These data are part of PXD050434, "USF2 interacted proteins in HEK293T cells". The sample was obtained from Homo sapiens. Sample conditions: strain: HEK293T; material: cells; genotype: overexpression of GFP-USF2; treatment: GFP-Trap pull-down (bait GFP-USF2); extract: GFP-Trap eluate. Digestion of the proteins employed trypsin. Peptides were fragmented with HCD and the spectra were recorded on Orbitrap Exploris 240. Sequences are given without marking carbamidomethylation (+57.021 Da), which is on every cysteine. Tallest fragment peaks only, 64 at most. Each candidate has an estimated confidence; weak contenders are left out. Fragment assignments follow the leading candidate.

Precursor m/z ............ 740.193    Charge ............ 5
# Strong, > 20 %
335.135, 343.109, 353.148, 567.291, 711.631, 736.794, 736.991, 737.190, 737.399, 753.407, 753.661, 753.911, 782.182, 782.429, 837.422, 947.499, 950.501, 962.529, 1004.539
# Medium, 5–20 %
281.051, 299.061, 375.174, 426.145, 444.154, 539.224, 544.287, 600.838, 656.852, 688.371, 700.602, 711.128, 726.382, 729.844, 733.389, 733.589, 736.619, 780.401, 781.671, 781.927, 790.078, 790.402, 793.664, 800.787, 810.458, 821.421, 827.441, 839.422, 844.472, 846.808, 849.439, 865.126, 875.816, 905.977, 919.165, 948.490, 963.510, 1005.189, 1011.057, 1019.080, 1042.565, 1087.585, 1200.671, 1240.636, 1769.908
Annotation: 837.422 = y8, 736.794 = p-NH3^5, 950.501 = y9, 736.991 = p-NH3^5 13C, 567.291 = y5, 947.499 = y26+++, 737.190 = p-NH3^5 13C2, 343.109 = b3-NH3, 444.154 = b4-NH3, 1087.585 = y10, 544.287 = y10++, 780.401 = y7, 1240.636 = b23-NH3++, 1200.671 = y11, 800.787 = y22+++, 600.838 = y11++
Ranking:
- QACTLLGISESHQMGIFRILAGILHLGNVGFTSR [0.60]